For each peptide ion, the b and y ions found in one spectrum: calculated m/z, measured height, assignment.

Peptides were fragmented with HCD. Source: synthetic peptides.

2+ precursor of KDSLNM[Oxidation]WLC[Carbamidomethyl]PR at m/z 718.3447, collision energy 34
175.119	351	y1+
244.129	634	b2+
272.172	837	y2+
331.161	202	b3+
432.202	999	y3+
444.245	189	b4+
545.286	675	y4+
558.288	94	b5+
705.324	40	b6+
731.366	931	y5+
878.401	256	y6+
891.403	54	b7+
992.444	351	y7+
1004.487	40	b8+
1105.528	94	y8+
1164.518	40	b9+
1192.560	229	y9+
1307.587	202	y10+

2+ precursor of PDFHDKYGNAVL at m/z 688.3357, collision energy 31
132.102	70	y1+
213.087	220	b2+
231.170	130	y2+
360.155	100	b3+
452.203	20	b7++
480.714	20	b8++
497.214	130	b4+
508.762	60	y9++
537.736	80	b9++
573.254	999	b10++
582.296	100	y10++
612.241	200	b5+
622.788	619	b11++
639.809	60	y11++
740.336	70	b6+
764.430	40	y7+
879.457	120	y8+
903.400	60	b7+
960.421	40	b8+
1016.516	90	y9+
1074.464	80	b9+
1145.501	150	b10+
1163.584	30	y10+
1244.569	20	b11+

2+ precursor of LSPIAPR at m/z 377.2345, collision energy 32
175.119	340	y1+
201.123	110	b2+
272.172	190	y2+
277.176	509	y5++
298.176	10	b3+
343.209	999	y3+
456.293	959	y4+
553.346	759	y5+
640.378	110	y6+

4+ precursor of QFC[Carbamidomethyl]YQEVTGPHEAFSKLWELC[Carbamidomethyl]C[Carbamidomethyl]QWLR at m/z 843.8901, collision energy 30
175.119	444	y1+
276.134	333	b2+
288.203	166	y2+
436.165	166	b3+
474.282	194	y3+
602.341	222	y4+
675.808	139	y9++
721.680	194	y16+++
732.350	83	y10++
754.031	55	y17+++
762.372	472	y5+
773.038	250	y18+++
806.721	278	y19+++
882.758	444	y21+++
891.383	55	b15++
913.447	166	y13++
922.402	999	y6+
924.407	166	b22+++
925.444	361	y22+++
948.966	166	y14++
979.799	278	y23+++
1013.487	166	y15++
1033.142	139	y24+++
1035.486	999	y7+
1130.543	222	y17++
1159.054	250	y18++
1164.529	805	y8+
1209.578	389	y19++
1259.112	166	y20++
1323.633	166	y21++
1350.608	555	y9+
1463.692	166	y10+

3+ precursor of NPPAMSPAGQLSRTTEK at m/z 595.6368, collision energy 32
147.113	70	y1+
212.103	110	b2+
276.155	20	y2+
309.156	30	b3+
377.203	20	y3+
417.738	10	y7++
478.251	10	y4+
481.767	10	y8++
510.278	40	y9++
545.796	20	y10++
594.323	470	y11++
634.352	20	y5+
637.839	350	y12++
703.359	300	y13++
721.384	90	y6+
738.877	370	y14++
787.404	999	y15++
834.468	70	y7+
835.930	20	y16++
962.527	20	y8+
1019.548	70	y9+
1090.585	30	y10+
1187.638	170	y11+
1274.670	50	y12+
1405.710	20	y13+

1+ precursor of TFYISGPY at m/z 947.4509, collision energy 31
182.081	20	y1+
249.123	999	b2+
279.134	929	y2+
336.155	330	y3+
412.187	749	b3+
423.187	140	y4+
525.271	40	b4+
536.271	60	y5+
612.303	30	b5+
669.324	30	b6+
699.335	20	y6+

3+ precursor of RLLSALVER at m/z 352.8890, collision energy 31
175.119	699	y1+
258.661	40	y4++
270.192	130	b2+
304.162	440	y2+
383.277	170	b3+
403.230	999	y3+
470.309	330	b4+
516.314	360	y4+
541.346	609	b5+
587.351	110	y5+
654.430	100	b6+
674.383	70	y6+

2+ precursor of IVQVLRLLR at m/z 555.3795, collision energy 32
175.119	999	y1+
213.160	340	b2+
288.203	70	y2+
341.218	290	b3+
385.274	50	y6++
401.287	120	y3+
440.287	80	b4+
449.303	230	y7++
498.837	300	y8++
670.472	60	y5+
709.472	90	b6+
769.541	50	y6+
822.556	130	b7+
897.599	120	y7+
935.640	529	b8+